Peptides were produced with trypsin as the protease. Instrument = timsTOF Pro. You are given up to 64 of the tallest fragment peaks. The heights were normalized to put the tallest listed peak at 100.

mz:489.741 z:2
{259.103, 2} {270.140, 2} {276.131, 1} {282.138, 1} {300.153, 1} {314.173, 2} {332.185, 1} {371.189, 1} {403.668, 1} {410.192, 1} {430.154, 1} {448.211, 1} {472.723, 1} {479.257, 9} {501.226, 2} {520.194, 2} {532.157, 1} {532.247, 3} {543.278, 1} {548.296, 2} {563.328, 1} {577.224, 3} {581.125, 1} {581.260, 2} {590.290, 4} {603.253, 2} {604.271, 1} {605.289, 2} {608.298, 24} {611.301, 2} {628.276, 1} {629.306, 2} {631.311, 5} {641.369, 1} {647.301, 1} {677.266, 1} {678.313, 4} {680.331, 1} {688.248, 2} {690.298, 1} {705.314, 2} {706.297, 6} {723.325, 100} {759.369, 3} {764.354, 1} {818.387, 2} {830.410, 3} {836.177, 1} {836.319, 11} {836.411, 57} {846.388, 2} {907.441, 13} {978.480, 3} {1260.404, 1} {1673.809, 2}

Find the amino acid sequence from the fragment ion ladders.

Precursor neutral mass is 977.467 Da (m/z 489.741, charge state 2+).

y ladder, starting at 19.018 for water plus a proton, read from the C-terminus:
y ion 479.257: +460.239 = a gap (residues unknown)
y ion 608.298: +129.041 = E
y ion 723.325: +115.027 = D
y ion 836.411: +113.086 = L/I
y ion 907.441: +71.030 = A
Final y -> MH+: 71.03 = A

b ladder, read from the N-terminal end, beginning with a proton (1.007):
b ion 371.189: +370.182 = a gap (residues unknown)
b ion 647.301: +276.112 = a gap consistent with E + F
Delta (MH+ - H2O - last b): 313.16 = a gap (residues unknown)

The complement of y 479.257 lies 147.08 from b 647.301: F

Result: AALDEF[313.16], incomplete where a mass is shown. Read L as L or I.

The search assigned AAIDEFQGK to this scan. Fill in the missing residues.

QGK weighs 313.175, for the gap of 313.16.
Peptide mass: 977.482 Da (calculated).

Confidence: 0.99
Peak identities:
* 479.257 = y4
* 608.298 = y5
* 723.325 = y6
* 836.411 = y7
* 907.441 = y8
* 371.189 = b4
* 647.301 = b6
* 590.290 = y5-H2O
* 705.314 = y6-H2O
* 706.297 = y6-NH3
* 410.192 = y7-NH3^2+
* 978.480 = p
* 276.131 = internal-FQ
* 300.153 = internal-AID